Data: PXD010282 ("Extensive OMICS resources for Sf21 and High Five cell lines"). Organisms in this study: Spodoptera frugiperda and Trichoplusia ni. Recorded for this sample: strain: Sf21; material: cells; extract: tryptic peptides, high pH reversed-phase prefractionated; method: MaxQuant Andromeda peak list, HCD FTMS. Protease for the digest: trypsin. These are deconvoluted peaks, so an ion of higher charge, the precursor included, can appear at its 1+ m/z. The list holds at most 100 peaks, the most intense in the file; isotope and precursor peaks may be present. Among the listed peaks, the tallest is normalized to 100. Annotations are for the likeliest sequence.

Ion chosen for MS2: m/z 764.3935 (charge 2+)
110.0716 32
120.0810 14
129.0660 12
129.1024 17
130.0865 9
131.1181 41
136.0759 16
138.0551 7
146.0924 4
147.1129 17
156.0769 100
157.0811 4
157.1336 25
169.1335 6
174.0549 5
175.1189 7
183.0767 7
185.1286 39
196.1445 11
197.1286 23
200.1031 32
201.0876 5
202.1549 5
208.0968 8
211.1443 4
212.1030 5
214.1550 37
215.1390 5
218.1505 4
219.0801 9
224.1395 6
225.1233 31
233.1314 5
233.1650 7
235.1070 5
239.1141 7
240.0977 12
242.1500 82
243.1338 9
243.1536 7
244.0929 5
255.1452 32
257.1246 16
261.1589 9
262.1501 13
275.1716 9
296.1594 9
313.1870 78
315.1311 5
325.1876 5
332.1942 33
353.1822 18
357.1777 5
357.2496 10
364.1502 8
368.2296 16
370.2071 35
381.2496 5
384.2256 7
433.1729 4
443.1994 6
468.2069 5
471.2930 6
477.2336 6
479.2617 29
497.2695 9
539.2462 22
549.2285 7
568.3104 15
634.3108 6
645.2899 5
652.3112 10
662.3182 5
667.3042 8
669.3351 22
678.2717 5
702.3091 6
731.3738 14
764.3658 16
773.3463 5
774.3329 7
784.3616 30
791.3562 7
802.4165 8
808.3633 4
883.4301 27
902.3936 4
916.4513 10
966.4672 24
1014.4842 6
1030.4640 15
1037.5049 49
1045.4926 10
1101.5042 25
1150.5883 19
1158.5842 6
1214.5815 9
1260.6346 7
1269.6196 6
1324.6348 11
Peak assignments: 156.0769 y1, 255.1452 y2, 368.2296 y3, 497.2695 y4, 568.3104 y5, 731.3738 y6, 802.4165 y7, 916.4513 y8, 1045.4926 y9, 1158.5842 y10, 242.1500 b2, 370.2071 b3, 479.2617 y4-H2O, 1269.6196 y11-NH3, 224.1395 b2-H2O, 225.1233 b2-NH3, 353.1822 b3-NH3, 1014.4842 b9-NH3, 214.1550 a2, 315.1311 int ENA, 357.1777 int LEN, 364.1502 int YAE, 477.2336 int YAEL, 110.0716 imm H, 136.0759 imm Y, 157.0811 y1 isotope, 243.1536 b2 isotope
Ranking:
1. IQQLENAYAELVH (99%)
PTMs: none; Bonds covered: 11 of 12; Neutral mass: 1526.772 Da; Termini: one end was not made by the enzyme; Order not shown by the fragments: I1-Q2